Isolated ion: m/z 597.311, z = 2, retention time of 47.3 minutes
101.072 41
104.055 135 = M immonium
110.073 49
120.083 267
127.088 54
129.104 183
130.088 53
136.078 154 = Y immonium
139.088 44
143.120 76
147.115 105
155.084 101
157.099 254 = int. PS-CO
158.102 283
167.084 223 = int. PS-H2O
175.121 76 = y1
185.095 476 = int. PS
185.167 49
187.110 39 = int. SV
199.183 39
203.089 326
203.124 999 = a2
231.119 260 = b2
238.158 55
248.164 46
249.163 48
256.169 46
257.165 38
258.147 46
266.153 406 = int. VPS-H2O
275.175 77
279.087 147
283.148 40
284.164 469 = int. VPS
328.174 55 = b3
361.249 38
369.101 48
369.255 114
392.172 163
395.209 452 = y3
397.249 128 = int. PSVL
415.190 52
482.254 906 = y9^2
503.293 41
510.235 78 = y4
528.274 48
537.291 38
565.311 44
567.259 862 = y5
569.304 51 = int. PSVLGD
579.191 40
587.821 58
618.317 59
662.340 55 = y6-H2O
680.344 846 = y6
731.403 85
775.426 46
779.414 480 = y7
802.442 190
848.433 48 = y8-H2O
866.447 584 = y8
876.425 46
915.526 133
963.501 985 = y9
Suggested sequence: MVPSVLGDYGR (prob. 99%)
Elemental formula: C52H84N14O16S
Matched intensity: 72%
Bond coverage: 8 of 10
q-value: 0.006

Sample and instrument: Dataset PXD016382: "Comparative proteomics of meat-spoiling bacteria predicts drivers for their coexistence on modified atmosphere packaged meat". Conditions of this sample: material: bacterial cells; medium: meat simulation medium; time: exponential growth phase. enzyme=trypsin. These are HCD spectra acquired on Q Exactive HF-X.